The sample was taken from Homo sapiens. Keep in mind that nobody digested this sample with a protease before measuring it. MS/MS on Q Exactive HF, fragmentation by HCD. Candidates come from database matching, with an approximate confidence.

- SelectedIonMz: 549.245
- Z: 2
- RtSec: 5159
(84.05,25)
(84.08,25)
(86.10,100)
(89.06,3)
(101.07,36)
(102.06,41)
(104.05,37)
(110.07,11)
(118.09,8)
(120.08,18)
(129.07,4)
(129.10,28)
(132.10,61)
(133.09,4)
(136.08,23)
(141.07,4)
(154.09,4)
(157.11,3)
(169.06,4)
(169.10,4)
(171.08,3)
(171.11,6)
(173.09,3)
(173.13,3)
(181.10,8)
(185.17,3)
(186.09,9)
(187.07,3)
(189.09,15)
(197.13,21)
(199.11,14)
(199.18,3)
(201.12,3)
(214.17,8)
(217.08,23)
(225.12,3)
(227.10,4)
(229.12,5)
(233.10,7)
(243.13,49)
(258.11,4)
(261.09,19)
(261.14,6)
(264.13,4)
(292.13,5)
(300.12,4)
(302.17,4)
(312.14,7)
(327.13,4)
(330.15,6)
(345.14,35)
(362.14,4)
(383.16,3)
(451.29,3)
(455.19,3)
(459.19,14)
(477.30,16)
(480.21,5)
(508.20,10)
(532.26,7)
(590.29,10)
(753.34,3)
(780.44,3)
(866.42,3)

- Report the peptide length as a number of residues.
  Peptide length = 9 residues.

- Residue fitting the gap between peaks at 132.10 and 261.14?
  They sit 129.04 apart, and that matches glutamate (E) (residue mass 129.04).

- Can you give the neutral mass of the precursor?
  1096.475 Da, from (m/z − 1.00728) × 2.

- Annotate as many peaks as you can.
  84.05	E-H2O immonium
86.10	L/I immonium
101.07	Q immonium
102.06	E immonium
104.05	M immonium
132.10	y1
136.08	Y immonium
171.11	int PT-CO
181.10	int PT-H2O
189.09	a2
199.11	int PT
217.08	b2
233.10	int TM
243.13	y2-H2O
258.11	int EQ
261.09	int ME
261.14	y2
264.13	int QY-CO
292.13	int QY
312.14	int PTM-H2O
327.13	b3-H2O
330.15	int PTM
345.14	b3
362.14	int TME
459.19	int PTME
480.21	a4
508.20	b4
590.29	y5

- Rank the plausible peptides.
  SEQYPTMEL (confidence 99%)

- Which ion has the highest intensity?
  m/z 86.10 represents L/I immonium, namely the immonium ion of leucine or isoleucine.

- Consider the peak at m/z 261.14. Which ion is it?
  That peak, m/z 261.14, is y2: the last 2 residues (EL), charge 1+.

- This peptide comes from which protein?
  Inactive phospholipase C-like protein 2 (PLCL2, Q9UPR0), residues 981 to 989.